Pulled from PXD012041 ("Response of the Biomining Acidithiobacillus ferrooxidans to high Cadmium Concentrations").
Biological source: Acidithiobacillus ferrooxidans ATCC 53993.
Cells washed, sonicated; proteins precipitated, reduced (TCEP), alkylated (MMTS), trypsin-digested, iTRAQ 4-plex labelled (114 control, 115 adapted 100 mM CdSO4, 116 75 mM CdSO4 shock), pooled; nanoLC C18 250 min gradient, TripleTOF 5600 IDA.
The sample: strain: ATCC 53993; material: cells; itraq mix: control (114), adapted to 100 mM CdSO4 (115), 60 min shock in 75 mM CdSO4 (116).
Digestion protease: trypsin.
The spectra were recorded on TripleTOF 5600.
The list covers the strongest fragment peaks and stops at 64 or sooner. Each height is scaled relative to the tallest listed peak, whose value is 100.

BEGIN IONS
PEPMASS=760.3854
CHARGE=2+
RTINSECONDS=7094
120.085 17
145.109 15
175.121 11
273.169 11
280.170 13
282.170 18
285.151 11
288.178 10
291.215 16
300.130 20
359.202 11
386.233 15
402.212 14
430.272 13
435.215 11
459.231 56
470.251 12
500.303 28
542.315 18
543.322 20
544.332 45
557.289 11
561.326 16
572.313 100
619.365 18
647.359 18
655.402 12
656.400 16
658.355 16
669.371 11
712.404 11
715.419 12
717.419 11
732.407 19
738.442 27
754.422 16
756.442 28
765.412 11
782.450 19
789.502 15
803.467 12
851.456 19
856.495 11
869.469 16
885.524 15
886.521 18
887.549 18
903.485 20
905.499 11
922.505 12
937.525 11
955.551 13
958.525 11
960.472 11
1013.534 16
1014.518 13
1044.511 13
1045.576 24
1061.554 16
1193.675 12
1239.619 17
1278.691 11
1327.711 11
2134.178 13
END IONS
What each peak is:
- 145.109: cleaved tag
- 402.212: b3
- 459.231: b4
- 572.313: b5
- 669.371: b6
- 782.450: b7
- 869.469: b8
- 922.505: b9-H2O
- 1061.554: y10
- 1239.619: b12-H2O
Likeliest peptide: [iTRAQ4plex]-DAAGLPLSASETFP (confidence 0.90)
Modified residues: an iTRAQ 4-plex tag on the N-terminus; Monoisotopic mass: 1518.7688 Da; Precursor mass error: -8.2 ppm; Backbone bonds with an ion: 6 of 13; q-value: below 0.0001; Protein: dTDP-4-dehydrorhamnose 3,5-epimerase (rfbC, A0A2W1K158); Observed mass: 1518.756 Da